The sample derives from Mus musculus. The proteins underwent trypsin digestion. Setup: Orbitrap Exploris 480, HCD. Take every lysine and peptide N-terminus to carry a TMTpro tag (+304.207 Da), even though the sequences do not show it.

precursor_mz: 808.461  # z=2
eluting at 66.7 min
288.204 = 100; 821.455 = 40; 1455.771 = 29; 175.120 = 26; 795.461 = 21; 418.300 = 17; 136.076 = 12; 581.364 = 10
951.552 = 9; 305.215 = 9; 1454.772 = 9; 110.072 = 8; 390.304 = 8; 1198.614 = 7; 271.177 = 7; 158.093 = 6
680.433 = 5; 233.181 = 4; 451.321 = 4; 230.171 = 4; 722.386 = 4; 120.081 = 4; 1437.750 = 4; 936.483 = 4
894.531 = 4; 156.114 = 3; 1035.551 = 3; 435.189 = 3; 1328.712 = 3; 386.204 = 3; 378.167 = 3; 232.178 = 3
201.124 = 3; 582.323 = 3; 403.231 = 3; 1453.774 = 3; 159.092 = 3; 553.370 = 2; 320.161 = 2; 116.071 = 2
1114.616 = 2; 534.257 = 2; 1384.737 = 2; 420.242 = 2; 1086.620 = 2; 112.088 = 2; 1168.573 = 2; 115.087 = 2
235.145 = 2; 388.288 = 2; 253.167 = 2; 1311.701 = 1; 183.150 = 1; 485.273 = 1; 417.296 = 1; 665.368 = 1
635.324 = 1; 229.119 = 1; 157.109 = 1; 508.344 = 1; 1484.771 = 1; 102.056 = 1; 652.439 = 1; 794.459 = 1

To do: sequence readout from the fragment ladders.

Precursor m/z 808.461 at 2+ works out to 1614.907 Da neutral mass.

Take water plus a proton (19.018) as the start and read the y series from the C-terminus:
y1 175.120: +156.102 = R
y2 288.204: +113.084 = L/I
y3 403.231: +115.027 = D
y5 665.368: +262.137 = a gap consistent with V + Y
y6 722.386: +57.018 = G
y7 821.455: +99.069 = V
y8 936.483: +115.028 = D
y9 1035.551: +99.068 = V
y10 1198.614: +163.063 = Y
Subtracting the last y ion from MH+: 417.30 = L/I with the terminal +304.21

b ladder (N-terminus first), start = proton (1.007):
b1 418.300: +417.293 = L/I with the terminal +304.21
b2 581.364: +163.064 = Y
b3 680.433: +99.069 = V
b4 795.461: +115.028 = D
b5 894.531: +99.070 = V
b6 951.552: +57.021 = G
b7 1114.616: +163.064 = Y
b9 1328.712: +214.096 = a gap consistent with D + V
From the final b ion to the full peptide (MH+, water subtracted): 269.19 = a gap consistent with L/I + R

The complement of y 403.231 lies 99.08 from b 1114.616: V

Calculated mass 1614.894 Da; matched peptide LYVDVGYVDLR. Caveat: nothing in these steps tells L from I.

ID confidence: very strong
Peak assignments:
112.088: R-17 immonium
136.076: Y immonium
157.109: y1-18
158.093: y1-17
175.120: y1
201.124: internal-DL-28
229.119: internal-DL
271.177: y2-17
288.204: y2
305.215: tag ion
320.161: internal-VGY
378.167: internal-YVD
386.204: y3-17
390.304: a1
403.231: y3
418.300: b1
435.189: internal-DVGY
485.273: y4-17
553.370: a2
581.364: b2
652.439: a3
665.368: y5
680.433: b3
722.386: y6
795.461: b4
821.455: y7
894.531: b5
936.483: y8
951.552: b6
1035.551: y9
1086.620: a7
1114.616: b7
1198.614: y10
1328.712: b9